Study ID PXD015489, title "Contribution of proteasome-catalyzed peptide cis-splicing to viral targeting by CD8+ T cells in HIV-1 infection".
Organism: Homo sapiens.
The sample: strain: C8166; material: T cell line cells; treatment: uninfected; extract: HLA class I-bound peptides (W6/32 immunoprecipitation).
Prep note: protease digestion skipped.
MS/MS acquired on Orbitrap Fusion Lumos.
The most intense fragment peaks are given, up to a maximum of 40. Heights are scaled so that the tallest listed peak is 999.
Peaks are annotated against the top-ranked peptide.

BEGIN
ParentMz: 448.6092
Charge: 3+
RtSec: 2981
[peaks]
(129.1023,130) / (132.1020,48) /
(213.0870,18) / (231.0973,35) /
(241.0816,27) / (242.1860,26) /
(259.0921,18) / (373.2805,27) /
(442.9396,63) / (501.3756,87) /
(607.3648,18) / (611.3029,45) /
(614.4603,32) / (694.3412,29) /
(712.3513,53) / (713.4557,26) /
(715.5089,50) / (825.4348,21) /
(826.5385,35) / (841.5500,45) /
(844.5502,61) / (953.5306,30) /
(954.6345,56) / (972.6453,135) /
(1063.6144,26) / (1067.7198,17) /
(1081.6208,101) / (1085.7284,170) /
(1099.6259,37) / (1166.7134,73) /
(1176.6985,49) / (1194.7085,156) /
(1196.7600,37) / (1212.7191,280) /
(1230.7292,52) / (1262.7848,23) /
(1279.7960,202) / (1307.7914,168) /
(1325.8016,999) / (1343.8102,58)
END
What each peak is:
132.1020 y1
373.2805 y3
501.3756 y4
614.4603 y5
715.5089 y6
844.5502 y7
972.6453 y8
1085.7284 y9
259.0921 b2
1099.6259 b9
1212.7191 b10
826.5385 y7-H2O
954.6345 y8-H2O
1067.7198 y9-H2O
1196.7600 y10-H2O
241.0816 b2-H2O
611.3029 b5-H2O
712.3513 b6-H2O
825.4348 b7-H2O
953.5306 b8-H2O
1081.6208 b9-H2O
1194.7085 b10-H2O
231.0973 a2
1343.8102 prec
242.1860 int(LK)
Matches:
  EELKETIKKLL	99%
Mods: none
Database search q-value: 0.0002
Source protein: Protein DEK (DEK, P35659)